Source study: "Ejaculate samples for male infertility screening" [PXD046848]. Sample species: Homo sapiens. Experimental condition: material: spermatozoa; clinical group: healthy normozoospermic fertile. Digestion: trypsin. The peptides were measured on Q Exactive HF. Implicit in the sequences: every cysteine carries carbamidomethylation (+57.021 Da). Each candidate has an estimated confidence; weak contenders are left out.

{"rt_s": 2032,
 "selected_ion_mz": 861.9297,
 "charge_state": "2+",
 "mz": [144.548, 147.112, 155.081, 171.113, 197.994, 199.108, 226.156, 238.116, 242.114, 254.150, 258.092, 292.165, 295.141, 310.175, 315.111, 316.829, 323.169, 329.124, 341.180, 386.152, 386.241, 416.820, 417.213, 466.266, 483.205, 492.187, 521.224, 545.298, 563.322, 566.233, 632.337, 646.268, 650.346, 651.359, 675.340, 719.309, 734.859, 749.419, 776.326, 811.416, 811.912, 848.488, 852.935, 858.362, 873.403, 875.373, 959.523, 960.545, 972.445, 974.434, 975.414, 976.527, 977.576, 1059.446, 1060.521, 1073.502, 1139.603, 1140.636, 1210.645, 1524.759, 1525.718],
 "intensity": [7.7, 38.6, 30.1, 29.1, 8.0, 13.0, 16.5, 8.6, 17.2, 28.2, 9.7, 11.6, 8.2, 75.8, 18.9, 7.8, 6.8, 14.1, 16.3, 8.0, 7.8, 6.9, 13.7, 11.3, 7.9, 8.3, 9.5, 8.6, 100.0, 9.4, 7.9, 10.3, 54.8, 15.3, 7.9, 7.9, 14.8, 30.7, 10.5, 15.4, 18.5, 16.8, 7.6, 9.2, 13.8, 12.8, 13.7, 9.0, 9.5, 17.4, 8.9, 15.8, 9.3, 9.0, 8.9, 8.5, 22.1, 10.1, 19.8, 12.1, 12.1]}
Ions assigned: 563.32 = y5, 310.18 = y2, 650.35 = y6, 147.11 = y1, 749.42 = y7, 155.08 = int. PG, 171.11 = a2, 254.15 = int. PGV, 1139.60 = y10, 1210.65 = y11, 315.11 = int. GPC, 811.91 = y15 2+ 13C, 974.43 = b9, 242.11 = int. SPG, 848.49 = y8, 341.18 = int. VSPG, 811.42 = y15 2+, 959.52 = y9-NH3, 417.21 = int. PGVY, 199.11 = b2, 875.37 = b8, 1524.76 = y14, 292.17 = y2-H2O, 466.27 = y4, 646.27 = int. PGPCAY, 258.09 = int. PC, 566.23 = b6-H2O, 858.36 = b8-NH3, 238.12 = b3-H2O, 1073.50 = b10, 492.19 = int. PCAY, 386.15 = int. GPCA, 632.34 = y6-H2O, 483.21 = int. PGPCA, 852.94 = parent-H2O 2+
Peptide: TPGPCAYQVVSPGVYK 0.99
Theoretical neutral mass: 1721.8447 Da
Precursor mass error: +0.1 ppm
Share of listed intensity explained: 73%
Protein match: Ciliary microtubule associated protein 1B (CIMAP1B, A8MYP8)
Neutral mass: 1721.845 Da
Residues the ladder does not order: G3-C5, Y7-Q8, G13-V14